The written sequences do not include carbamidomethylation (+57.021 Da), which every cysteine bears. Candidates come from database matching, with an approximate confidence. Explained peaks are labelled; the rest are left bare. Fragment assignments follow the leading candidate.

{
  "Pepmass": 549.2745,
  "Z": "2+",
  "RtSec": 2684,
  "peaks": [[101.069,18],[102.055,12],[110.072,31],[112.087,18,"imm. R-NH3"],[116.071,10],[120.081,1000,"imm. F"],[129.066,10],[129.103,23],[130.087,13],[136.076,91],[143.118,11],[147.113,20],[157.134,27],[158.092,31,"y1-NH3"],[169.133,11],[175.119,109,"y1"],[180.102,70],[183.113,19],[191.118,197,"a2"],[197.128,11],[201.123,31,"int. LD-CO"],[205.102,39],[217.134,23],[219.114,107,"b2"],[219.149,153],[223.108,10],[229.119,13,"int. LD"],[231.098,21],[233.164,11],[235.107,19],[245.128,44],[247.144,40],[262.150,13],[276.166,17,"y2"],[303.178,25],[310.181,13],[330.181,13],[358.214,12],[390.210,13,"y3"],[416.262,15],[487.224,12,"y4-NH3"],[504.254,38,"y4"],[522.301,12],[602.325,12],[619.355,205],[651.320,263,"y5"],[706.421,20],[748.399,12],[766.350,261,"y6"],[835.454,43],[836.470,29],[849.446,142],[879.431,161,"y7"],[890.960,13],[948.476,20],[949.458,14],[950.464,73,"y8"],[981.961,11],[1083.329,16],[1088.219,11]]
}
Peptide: FALDFNNTR
Est. probability: 0.99
Mods: none | Calculated monoisotopic mass: 1096.5302 Da | Precursor error: +3.9 ppm | Explained intensity: 63%

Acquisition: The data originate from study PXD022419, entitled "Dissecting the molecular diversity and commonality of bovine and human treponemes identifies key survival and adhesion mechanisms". Conditions of this sample: organism: Treponema pedis; material: cell pellet. For digestion, trypsin was used. Source instrument: Q Exactive.